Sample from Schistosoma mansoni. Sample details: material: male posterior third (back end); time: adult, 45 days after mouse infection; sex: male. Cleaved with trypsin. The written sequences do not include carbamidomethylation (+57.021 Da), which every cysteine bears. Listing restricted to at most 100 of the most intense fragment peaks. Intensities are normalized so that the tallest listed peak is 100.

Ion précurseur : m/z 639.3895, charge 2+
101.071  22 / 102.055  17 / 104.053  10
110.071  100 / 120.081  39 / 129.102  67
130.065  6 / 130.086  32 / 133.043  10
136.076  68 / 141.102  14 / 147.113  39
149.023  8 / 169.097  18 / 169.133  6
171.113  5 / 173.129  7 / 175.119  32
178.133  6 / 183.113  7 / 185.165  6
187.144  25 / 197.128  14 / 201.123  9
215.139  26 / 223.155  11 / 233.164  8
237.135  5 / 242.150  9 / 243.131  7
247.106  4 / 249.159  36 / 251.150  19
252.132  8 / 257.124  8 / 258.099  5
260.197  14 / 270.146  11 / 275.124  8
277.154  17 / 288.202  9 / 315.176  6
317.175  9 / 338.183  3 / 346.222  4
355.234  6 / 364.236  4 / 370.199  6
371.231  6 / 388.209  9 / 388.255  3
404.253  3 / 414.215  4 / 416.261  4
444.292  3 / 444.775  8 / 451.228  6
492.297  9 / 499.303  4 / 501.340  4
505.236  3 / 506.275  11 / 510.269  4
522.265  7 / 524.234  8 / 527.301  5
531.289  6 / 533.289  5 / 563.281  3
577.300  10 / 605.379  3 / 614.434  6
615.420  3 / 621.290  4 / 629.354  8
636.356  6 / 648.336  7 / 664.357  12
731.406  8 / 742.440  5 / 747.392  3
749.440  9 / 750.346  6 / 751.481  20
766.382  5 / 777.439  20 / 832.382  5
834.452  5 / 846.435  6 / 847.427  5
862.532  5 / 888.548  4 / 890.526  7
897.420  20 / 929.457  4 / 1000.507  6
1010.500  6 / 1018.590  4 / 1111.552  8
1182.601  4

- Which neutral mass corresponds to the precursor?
  M = (m/z − 1.00728) × 2 = 1276.764 Da.

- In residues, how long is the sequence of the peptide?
  Residue count: 10.

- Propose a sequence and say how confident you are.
  LYLHHLLQIK (0.99)

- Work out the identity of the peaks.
  * 101.071 = imm(Q)
* 110.071 = imm(H)
* 129.102 = y1-18
* 130.086 = y1-17
* 136.076 = imm(Y)
* 147.113 = y1
* 249.159 = a2
* 260.197 = y2
* 277.154 = b2
* 355.234 = internal-LLQ
* 364.236 = internal-HLL
* 371.231 = y3-17
* 388.209 = internal-LHH
* 388.255 = y3
* 414.215 = internal-YLH
* 444.775 = y7^2
* 492.297 = internal-HLLQ
* 499.303 = a4
* 501.340 = y4
* 527.301 = b4
* 664.357 = b5
* 751.481 = y6
* 777.439 = b6
* 862.532 = a7
* 888.548 = y7
* 890.526 = b7
* 1018.590 = b8

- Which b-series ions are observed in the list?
  b2, b4, b5, b6, b7 and b8.

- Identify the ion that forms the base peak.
  The identity of the m/z 110.071 peak is imm(H): the immonium ion of histidine.